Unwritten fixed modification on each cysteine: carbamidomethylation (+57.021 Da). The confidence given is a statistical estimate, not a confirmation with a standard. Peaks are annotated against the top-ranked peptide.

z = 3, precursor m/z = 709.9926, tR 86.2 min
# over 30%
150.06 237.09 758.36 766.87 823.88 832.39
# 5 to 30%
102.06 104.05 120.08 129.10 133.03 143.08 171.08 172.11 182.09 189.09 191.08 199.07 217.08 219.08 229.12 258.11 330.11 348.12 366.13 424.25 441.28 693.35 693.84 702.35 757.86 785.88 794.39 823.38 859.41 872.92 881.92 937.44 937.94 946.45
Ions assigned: 150.06 y(1) +M | 237.09 y(2) +S | 366.13 y(3) +E | 441.28 b(4) | 702.35 b(12)++ | 766.87 b(13)++ +E | 832.39 b(14)++ +M | 881.92 b(15)++ +V | 946.45 b(16)++ +E | 219.08 y(2)-H2O | 348.12 y(3)-H2O | 182.09 b(2)-H2O | 424.25 b(4)-NH3 | 693.35 b(12)-H2O++ | 693.84 b(12)-NH3++ | 757.86 b(13)-H2O++ | 758.36 b(13)-NH3++ | 823.38 b(14)-H2O++ | 823.88 b(14)-NH3++ | 872.92 b(15)-H2O++ | 937.44 b(16)-H2O++ | 937.94 b(16)-NH3++ | 172.11 a(2) | 189.09 int ES-CO | 199.07 int ES-H2O | 217.08 int ES | 229.12 int VE | 258.11 int EQ | 102.06 imm E | 104.05 imm M
Best match: QAKLAEQAERYDEMVESM
Reliability: 0.90
Alternative assignments: none found
PTMs: none
Precursor mass error: -2.5 ppm
Share of listed intensity explained: 84%
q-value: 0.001
Organism: Homo sapiens
Residues the ladder does not order: Q1-L4, A5-D12

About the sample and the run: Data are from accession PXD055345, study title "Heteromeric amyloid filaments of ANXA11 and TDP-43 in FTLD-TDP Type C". Taxon: Homo sapiens. Proteins were subjected to digestion with chymotrypsin. Setup: Q Exactive Plus, HCD.